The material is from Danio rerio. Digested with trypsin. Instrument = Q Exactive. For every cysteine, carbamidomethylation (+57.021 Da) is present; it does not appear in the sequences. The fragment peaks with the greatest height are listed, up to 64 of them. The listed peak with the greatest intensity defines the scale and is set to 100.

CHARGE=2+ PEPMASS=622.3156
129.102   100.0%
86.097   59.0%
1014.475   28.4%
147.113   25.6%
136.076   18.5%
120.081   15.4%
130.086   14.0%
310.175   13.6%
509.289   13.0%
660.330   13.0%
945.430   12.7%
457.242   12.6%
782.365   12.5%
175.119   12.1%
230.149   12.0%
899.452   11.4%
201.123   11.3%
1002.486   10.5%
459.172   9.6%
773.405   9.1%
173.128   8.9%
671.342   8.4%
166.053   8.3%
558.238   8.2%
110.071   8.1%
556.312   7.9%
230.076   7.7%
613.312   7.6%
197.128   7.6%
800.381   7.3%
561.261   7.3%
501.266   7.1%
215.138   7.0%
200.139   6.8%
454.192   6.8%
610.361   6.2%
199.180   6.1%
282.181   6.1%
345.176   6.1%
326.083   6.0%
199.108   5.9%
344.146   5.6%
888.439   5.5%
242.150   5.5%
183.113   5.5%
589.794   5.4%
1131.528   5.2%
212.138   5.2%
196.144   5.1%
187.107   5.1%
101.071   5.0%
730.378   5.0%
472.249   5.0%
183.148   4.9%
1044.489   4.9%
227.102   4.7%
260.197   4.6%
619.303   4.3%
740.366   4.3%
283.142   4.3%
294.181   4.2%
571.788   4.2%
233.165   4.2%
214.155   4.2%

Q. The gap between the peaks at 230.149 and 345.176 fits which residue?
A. The peaks are 115.027 apart, matching aspartate (D) with residue mass 115.027.

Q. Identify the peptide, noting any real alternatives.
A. TKDVEDVFYK - 99%

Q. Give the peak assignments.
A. 147.113 = y1, 310.175 = y2, 457.242 = y3, 556.312 = y4, 671.342 = y5, 800.381 = y6, 899.452 = y7, 1014.475 = y8, 571.788 = y9(2+), 230.149 = b2, 345.176 = b3, 129.102 = y1-H2O, 130.086 = y1-NH3, 782.365 = y6-H2O, 212.138 = b2-H2O, 613.312 = parent-H2O(2+), 344.146 = int(DVE), 459.172 = int(DVED), 120.081 = imm F, 136.076 = imm Y